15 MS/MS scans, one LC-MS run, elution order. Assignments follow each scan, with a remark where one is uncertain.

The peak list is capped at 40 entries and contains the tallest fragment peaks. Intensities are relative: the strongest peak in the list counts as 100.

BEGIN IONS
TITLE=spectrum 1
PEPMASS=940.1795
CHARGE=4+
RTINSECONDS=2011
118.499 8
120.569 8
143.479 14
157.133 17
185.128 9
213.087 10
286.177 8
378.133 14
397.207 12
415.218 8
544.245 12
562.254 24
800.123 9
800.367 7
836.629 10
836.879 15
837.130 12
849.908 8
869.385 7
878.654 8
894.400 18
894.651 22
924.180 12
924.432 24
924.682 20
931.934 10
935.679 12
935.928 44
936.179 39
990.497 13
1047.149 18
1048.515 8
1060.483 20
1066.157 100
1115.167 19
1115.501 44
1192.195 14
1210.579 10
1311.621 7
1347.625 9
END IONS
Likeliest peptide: no peptide assigned

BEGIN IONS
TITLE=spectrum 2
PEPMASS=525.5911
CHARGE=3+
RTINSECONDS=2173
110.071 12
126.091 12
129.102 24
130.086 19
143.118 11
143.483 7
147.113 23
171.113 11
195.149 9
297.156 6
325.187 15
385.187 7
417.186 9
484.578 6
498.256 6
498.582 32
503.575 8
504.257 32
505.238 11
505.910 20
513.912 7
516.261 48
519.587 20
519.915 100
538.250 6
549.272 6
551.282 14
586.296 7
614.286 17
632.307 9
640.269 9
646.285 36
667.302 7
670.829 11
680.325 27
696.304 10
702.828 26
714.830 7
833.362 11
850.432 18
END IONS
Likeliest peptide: (ac)-KLSELEHM(ox)C(cam)LEK
ID confidence: 0.80
Lower-ranked matches: K(ac)LSELEHM(ox)C(cam)LEK (0.10)
Fragment annotation for the leading candidate: immonium H (110.071), y1-H2O (129.102), y1-NH3 (130.086), a1 (143.118), y1 (147.113), b1 (171.113), y6-CH4SO(2+) (385.187), y6(2+) (417.186), p-CH4SO(3+) (504.257), b8-NH3(2+) (505.238), p-H2O(3+) (519.587), p-NH3(3+) (519.915), y8(2+) (538.250), y4 (549.272), y10-CH4SO(2+) (614.286), y5-CH4SO (632.307), y10(2+) (646.285), y11-CH4SO(2+) (670.829), y5 (696.304), y11(2+) (702.828), b11(2+) (714.830), y6 (833.362)

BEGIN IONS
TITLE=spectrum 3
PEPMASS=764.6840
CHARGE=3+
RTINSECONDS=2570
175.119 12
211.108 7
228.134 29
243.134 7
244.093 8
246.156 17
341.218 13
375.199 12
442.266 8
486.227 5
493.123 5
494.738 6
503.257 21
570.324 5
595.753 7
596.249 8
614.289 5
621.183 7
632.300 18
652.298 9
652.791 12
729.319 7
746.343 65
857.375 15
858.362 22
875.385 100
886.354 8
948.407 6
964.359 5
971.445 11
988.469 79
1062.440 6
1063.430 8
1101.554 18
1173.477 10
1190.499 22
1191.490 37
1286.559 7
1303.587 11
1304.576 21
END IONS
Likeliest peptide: VQLTQM(ox)DDDQLLENEQEAR at M+1
ID confidence: 0.90
Lower-ranked matches: none
Calculated mass: 2290.0383 Da
Fragment annotation: y1 (175.119), b2-NH3 (211.108), b2 (228.134), int LE (243.134), int DQ (244.093), y2 (246.156), b3 (341.218), y3 (375.199), b4 (442.266), y4-NH3 (486.227), int M(ox)DDD (493.123), y8(2+) (494.738), y4 (503.257), b5 (570.324), y5-H2O (614.289), y5 (632.300), y6-NH3 (729.319), y6 (746.343), y7-H2O (857.375), y7-NH3 (858.362), y7 (875.385), y8-NH3 (971.445), y8 (988.469), b9 (1062.440), y9 (1101.554), b10-NH3 (1173.477), b10 (1190.499), b11-NH3 (1286.559), b11 (1303.587)

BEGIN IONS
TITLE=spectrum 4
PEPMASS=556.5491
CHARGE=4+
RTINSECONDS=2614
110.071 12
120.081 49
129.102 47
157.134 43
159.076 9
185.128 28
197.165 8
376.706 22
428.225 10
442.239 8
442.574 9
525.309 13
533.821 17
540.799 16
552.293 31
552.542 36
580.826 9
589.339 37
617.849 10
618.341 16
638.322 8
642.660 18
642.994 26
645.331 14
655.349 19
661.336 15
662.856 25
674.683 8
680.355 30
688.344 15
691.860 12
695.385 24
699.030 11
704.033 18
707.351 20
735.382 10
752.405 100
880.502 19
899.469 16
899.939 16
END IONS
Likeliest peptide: KLALTASHINQM(ox)FPNIH(cam)SK
ID confidence: 0.35
Lower-ranked matches: none
Fragment annotation: immonium H (110.071), immonium F (120.081), y1-H2O (129.102), int LA-CO (157.134), int AS (159.076), int LA (185.128), y6(2+) (376.706), y3 (428.225), b12(3+) (442.239), b12(3+) iso1 (442.574), b10(2+) (525.309), p-NH3(4+) (552.293), p-NH3(4+) iso1 (552.542), b11-NH3(2+) (580.826), b11(2+) (589.339), y5-NH3 (638.322), y5 (655.349), y17(3+) (661.336), b12(2+) (662.856), y18(3+) (699.030), y6-NH3 (735.382), y6 (752.405), y7 (899.469)

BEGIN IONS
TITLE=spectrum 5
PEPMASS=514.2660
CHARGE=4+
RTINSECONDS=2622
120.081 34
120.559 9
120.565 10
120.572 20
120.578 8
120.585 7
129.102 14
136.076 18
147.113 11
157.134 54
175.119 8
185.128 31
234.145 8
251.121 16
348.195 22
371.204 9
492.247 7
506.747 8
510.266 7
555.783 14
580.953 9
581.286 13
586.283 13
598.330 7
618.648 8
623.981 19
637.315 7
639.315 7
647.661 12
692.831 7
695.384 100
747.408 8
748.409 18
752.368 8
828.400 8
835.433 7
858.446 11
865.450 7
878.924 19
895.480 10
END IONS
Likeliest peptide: LALTASH(ox)INQM(ox)FPNIHSK
ID confidence: 0.45
Lower-ranked matches: none
Fragment annotation: immonium F (120.081), y1-H2O (129.102), y1 (147.113), a2 (157.134), b2 (185.128), y2 (234.145), y6(2+) (348.195), y3 (371.204), y15(3+) (586.283), y5 (598.330), y16(3+) (623.981), y17(3+) (647.661), y6 (695.384), y14(2+) (828.400), y15(2+) (878.924)

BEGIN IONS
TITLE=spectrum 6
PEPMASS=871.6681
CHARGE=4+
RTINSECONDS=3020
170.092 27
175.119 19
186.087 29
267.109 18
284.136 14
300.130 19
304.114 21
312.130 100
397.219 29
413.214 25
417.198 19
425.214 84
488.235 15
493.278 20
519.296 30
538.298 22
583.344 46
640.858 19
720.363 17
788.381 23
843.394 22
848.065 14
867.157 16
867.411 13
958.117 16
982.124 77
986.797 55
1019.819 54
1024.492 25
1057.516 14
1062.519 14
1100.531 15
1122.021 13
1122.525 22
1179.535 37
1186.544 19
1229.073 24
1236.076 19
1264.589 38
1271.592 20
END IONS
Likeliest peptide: unknown

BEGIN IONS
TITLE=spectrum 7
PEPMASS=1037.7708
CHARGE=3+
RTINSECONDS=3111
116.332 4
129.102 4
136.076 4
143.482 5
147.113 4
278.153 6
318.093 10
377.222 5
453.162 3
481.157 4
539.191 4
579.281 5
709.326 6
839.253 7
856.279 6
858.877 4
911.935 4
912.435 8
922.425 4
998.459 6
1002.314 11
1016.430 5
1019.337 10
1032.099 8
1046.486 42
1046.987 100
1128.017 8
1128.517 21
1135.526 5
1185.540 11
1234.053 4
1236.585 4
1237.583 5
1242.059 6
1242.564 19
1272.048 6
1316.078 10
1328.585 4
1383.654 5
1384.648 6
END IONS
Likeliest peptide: SDDYM(ox)NNYPGDRPADFTVN(deam)DEVSDVMK
ID confidence: 0.65
Lower-ranked matches: none
Fragment annotation: y1-H2O (129.102), immonium Y (136.076), y1 (147.113), y2 (278.153), b3 (318.093), y3 (377.222), a4 (453.162), b4 (481.157), int YM(ox)NN (539.191), y5 (579.281), b7-NH3 (839.253), b7 (856.279), y16(2+) (912.435), y8 (922.425), y18(2+) (998.459), b8-NH3 (1002.314), b8 (1019.337), p-NH3(3+) (1032.099), y19(2+) (1046.987), y20(2+) (1128.517), y21(2+) (1185.540), y22-NH3(2+) (1234.053), y11 (1237.583), y22(2+) (1242.564), y23(2+) (1316.078), y12 (1384.648)

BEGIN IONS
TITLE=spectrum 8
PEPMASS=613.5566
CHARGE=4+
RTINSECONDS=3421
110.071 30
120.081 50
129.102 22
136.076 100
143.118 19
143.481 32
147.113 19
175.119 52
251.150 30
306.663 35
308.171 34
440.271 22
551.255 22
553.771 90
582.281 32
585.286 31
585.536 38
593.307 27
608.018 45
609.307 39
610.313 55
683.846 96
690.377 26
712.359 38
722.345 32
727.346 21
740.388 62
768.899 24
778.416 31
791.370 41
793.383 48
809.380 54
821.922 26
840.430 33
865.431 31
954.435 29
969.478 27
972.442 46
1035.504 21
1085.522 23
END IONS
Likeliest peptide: IH(cam)GDLESYIFLHELDGDKHR
ID confidence: 0.35
Lower-ranked matches: IHGD(cam)LESYIFLHELDGDKHR (0.30)
Fragment annotation for the leading candidate: immonium H (110.071), immonium F (120.081), immonium Y (136.076), y1 (175.119), int LH (251.150), y5(2+) (306.663), b2 (308.171), y3 (440.271), y9(2+) (553.771), y19(4+) (585.286), y19(4+) iso1 (585.536), b5 (593.307), p-NH3(4+) (609.307), y10(2+) (610.313), y11(2+) (683.846), b6 (722.345), y6 (727.346), y12(2+) (740.388), b7-H2O (791.370), b7 (809.380), y13(2+) (821.922), y7 (840.430), y14(2+) (865.431), b8-H2O (954.435), y8 (969.478), b8 (972.442), y17-NH3(2+) (1035.504), b9 (1085.522)

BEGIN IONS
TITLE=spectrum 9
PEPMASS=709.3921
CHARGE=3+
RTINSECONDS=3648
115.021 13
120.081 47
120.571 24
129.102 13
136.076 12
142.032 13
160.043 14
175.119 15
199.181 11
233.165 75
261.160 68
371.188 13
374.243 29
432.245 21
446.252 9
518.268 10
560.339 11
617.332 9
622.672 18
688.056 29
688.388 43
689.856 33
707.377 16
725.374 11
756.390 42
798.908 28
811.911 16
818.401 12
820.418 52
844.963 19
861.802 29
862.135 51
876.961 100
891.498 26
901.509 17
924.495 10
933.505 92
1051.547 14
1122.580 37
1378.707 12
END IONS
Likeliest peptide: FLILQGEVEAIALM(ox)KPTSK with a sodium ion in place of a proton (+21.982 Da); the site is not settled
ID confidence: 0.90
Lower-ranked matches: none
Fragment annotation: immonium F (120.081), y1-H2O (129.102), a2 (233.165), b2 (261.160), b3 (374.243), y4 (432.245), y8(2+) (446.252), y5 (560.339), y17(3+) (622.672), p-CH4SO(3+) (688.056), p-CH4SO(3+) iso1 (688.388), y6 (707.377), y14(2+) (756.390), y15-NH3(2+) (811.911), y15(2+) (820.418), y16-CH4SO(2+) (844.963), y16(2+) (876.961), y8 (891.498), y17-CH4SO(2+) (901.509), y17-H2O(2+) (924.495), y17(2+) (933.505), b9 (1051.547), b10 (1122.580)

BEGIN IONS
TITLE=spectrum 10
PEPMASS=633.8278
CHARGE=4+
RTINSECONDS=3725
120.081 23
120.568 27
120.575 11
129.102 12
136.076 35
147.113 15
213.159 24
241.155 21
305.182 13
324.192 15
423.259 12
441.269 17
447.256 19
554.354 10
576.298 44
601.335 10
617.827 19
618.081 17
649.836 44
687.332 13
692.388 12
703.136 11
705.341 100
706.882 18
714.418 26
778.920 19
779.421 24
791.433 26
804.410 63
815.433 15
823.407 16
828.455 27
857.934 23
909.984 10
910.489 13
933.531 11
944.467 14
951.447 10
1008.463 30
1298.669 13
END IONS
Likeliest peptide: (ac)-ITTVLNMKPEEILGM(ox)VEEAAGTK
ID confidence: 0.25
Lower-ranked matches: none
Fragment annotation: y1-H2O (129.102), y1 (147.113), int VL (213.159), y3 (305.182), y5 (447.256), y6 (576.298), y12(2+) (617.827), b11(2+) (649.836), y7-H2O (687.332), y7 (705.341), b14(2+) (791.433), y8 (804.410), b7 (815.433), y10-CH4SO (944.467), y9 (951.447), y10 (1008.463), b11 (1298.669)

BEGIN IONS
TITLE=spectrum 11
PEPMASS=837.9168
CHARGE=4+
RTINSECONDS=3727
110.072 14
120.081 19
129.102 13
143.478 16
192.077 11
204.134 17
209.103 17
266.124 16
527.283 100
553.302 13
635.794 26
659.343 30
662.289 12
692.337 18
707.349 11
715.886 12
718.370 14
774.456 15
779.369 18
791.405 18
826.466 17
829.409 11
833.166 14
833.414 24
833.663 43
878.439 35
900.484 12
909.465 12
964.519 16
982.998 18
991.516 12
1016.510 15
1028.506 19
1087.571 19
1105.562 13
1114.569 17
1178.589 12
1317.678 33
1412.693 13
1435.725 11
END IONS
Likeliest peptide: AHESVNK(cm)DFGQIFNC(cam)LLPDAHASLVPPEGK
ID confidence: 0.35
Lower-ranked matches: none
Fragment annotation: immonium H (110.072), immonium F (120.081), y1-H2O (129.102), y2 (204.134), b2 (209.103), y5 (527.283), y11(2+) (553.302), y13(2+) (659.343), y14(2+) (715.886), y8 (826.466), p-H2O(4+) (833.414), p-NH3(4+) (833.663), y17(2+) (909.465), y18(2+) (982.998), y13 (1317.678)

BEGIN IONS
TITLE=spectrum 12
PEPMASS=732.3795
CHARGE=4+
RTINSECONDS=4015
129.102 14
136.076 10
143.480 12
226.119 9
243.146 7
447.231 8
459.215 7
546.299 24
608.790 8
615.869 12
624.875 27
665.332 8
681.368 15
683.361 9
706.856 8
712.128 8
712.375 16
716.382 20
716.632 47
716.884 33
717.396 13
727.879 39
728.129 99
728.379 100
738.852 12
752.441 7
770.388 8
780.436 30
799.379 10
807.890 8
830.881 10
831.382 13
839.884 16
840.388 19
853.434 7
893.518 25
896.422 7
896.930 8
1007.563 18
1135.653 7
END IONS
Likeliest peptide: RPIEANVINKLW(diox)MIALDM(ox)SHGINSR
ID confidence: 0.50
Lower-ranked matches: RPIEANVINKLWM(diox)IALDM(ox)SHGINSR (0.40)
Fragment annotation for the leading candidate: int NK (243.146), y8(2+) (459.215), y5 (546.299), y11(2+) (608.790), b11-H2O(2+) (615.869), b11(2+) (624.875), y12(2+) (665.332), b6 (681.368), y6 (683.361), p-CH4SO(4+) (716.382), p-CH4SO(4+) iso1 (716.632), p-CH4SO(4+) iso2 (716.884), p-H2O(4+) (727.879), p-NH3(4+) (728.129), p-NH3(4+) iso1 (728.379), a7 (752.441), y7 (770.388), b7 (780.436), y14-CH4SO(2+) (807.890), y14-H2O(2+) (830.881), y14-NH3(2+) (831.382), y14(2+) (839.884), y14(2+) iso1 (840.388), b8 (893.518), y15(2+) (896.422), y15(2+) iso1 (896.930), b9 (1007.563), b10 (1135.653)

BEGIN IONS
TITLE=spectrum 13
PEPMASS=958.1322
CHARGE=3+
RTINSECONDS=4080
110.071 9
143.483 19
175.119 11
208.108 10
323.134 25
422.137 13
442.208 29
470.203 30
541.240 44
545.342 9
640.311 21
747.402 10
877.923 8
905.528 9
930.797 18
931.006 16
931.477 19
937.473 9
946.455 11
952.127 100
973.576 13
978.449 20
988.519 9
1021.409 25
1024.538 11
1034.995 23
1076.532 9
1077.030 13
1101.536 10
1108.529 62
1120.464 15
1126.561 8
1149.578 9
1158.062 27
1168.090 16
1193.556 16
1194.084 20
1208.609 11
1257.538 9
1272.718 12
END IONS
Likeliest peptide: QM(ox)YVC(cam)QADP(ox)INTFAEVLISDLREK
ID confidence: 0.35
Lower-ranked matches: none
Fragment annotation: b3-NH3 (422.137), y4 (545.342), y6 (747.402), y16(2+) (931.006), p-H2O(3+) (952.127), y8 (973.576), y17(2+) (988.519), y20(2+) (1168.090), y21-H2O(2+) (1208.609), y11 (1272.718)

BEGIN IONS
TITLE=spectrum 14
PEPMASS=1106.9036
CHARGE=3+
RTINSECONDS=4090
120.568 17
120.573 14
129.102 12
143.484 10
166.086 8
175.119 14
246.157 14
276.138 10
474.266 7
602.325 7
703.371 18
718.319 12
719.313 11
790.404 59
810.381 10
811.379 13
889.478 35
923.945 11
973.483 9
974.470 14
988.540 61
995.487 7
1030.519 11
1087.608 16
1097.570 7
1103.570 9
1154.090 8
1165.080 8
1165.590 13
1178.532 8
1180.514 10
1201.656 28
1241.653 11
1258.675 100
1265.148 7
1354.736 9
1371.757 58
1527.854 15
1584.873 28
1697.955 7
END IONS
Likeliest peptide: M(ox)KP(ox)GC(cam)EQFAVAADIALGGVLGNVVVSTQDIAR
ID confidence: 0.65
Lower-ranked matches: none
Fragment annotation: y1 (175.119), y2 (246.157), b2 (276.138), y4 (474.266), y5 (602.325), y6 (703.371), b13(2+) (719.313), y7 (790.404), b15(2+) (811.379), y8 (889.478), b19(2+) (974.470), y9 (988.540), y10 (1087.608), b10 (1180.514), y11 (1201.656), y12-NH3 (1241.653), y12 (1258.675), b25(2+) (1265.148), y13-NH3 (1354.736), y13 (1371.757), y15 (1527.854), y16 (1584.873), y17 (1697.955)

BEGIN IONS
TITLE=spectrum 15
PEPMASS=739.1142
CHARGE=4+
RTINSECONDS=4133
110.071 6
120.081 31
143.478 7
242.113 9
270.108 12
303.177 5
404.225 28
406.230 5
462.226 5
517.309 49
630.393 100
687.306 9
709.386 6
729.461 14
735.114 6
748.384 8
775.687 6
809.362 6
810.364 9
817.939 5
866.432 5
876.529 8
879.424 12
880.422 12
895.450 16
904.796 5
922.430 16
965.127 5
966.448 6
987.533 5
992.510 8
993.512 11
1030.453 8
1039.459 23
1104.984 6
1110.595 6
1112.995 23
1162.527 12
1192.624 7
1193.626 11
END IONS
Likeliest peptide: (+26)-NESGEDHSVDVELVHAVSM(ox)FVILTQR
ID confidence: 0.35
Lower-ranked matches: none
Fragment annotation: immonium H (110.071), immonium F (120.081), a2 (242.113), b2 (270.108), y2 (303.177), y3 (404.225), y4 (517.309), y5 (630.393), y12(2+) (709.386), y6 (729.461), y23(3+) (866.432), y7 (876.529), y24(3+) (895.450), b17(2+) (922.430), b19-H2O(2+) (1030.453), b19(2+) (1039.459), y9 (1110.595), b20(2+) (1112.995), b21(2+) (1162.527)

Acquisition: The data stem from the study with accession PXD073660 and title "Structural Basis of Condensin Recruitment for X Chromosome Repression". Organism(s): Caenorhabditis elegans. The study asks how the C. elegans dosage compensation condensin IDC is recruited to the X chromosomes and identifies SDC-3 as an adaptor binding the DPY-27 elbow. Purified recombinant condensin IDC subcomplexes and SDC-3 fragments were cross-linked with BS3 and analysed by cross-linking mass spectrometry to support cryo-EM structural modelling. Sample conditions: treatment: BS3 cross-linking; dose: 0.5 mM BS3; extract: in-gel trypsin digest of cross-linked bands. The digestion used trypsin. Instrument for these spectra: Orbitrap Ascend.